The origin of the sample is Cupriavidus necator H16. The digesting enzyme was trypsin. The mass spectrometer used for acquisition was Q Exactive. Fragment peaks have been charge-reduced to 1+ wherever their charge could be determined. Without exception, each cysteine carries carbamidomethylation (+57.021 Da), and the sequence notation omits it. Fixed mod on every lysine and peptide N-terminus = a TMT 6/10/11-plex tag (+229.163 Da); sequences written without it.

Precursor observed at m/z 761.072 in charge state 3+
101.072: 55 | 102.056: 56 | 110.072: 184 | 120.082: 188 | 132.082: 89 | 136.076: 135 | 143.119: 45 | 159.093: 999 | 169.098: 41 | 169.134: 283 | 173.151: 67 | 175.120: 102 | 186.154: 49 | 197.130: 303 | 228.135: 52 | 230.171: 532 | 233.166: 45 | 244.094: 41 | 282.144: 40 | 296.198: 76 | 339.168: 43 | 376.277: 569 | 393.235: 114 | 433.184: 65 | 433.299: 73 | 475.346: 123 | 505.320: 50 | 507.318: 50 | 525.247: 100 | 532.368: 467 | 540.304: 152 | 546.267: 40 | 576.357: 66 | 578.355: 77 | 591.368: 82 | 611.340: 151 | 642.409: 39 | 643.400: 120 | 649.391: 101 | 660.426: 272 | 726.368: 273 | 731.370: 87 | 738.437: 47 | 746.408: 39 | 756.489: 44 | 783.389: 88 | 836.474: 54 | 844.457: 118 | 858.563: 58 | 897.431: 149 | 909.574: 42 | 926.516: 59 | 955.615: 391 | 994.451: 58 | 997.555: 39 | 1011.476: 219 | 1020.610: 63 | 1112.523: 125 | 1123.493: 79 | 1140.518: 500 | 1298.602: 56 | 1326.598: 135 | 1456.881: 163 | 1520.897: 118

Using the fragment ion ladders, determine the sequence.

The neutral mass is 2280.194 Da for the 3+ precursor at m/z 761.072.

We read the y series from the C-terminus, starting from water plus a proton (19.018):
y1 376.277: +357.259 = K(+229.16)
y2 475.346: +99.069 = V
y3 532.368: +57.022 = G
y4 660.426: +128.058 = Q
y6 858.563: +198.137 = tentatively V + V
y7 955.615: +97.052 = P
Delta (MH+ - last y): 1325.59 = an unread stretch

b series (read from the N-terminus; start 1.007, a proton):
b1 393.235: +392.228 = Y with the terminal +229.16
b2 540.304: +147.069 = F
b3 611.340: +71.036 = A
b4 726.368: +115.028 = D
b5 783.389: +57.021 = G
b6 897.431: +114.042 = N
b7 1011.476: +114.045 = N
b8 1140.518: +129.042 = E
b9 1326.598: +186.080 = W

Putting the steps together: YFADGNNEWP[gap 198.137]QGVK. This is not a full sequence.

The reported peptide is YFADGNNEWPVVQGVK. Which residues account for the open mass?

198.137 Da is VV, whose residues add up to 198.137.
The whole peptide comes to 2280.194 Da, against 2280.194 measured.

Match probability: 0.99
Fragment ions: 101.07 = Imm-Q; 102.06 = Imm-E; 120.08 = Imm-F; 136.08 = Imm-Y; 159.09 = Imm-W; 169.13 = int. PV-CO; 197.13 = int. PV; 228.14 = int. VQ; 230.17 = tag ion; 244.09 = int. NE; 296.20 = int. PVV; 376.28 = y1; 393.24 = b1; 475.35 = y2; 532.37 = y3; 540.30 = b2; 611.34 = b3; 643.40 = y4-NH3; 660.43 = y4; 726.37 = b4; 783.39 = b5; 858.56 = y6; 897.43 = b6; 955.62 = y7; 994.45 = b7-NH3; 1011.48 = b7; 1112.52 = a8; 1123.49 = b8-NH3; 1140.52 = b8; 1298.60 = a9; 1326.60 = b9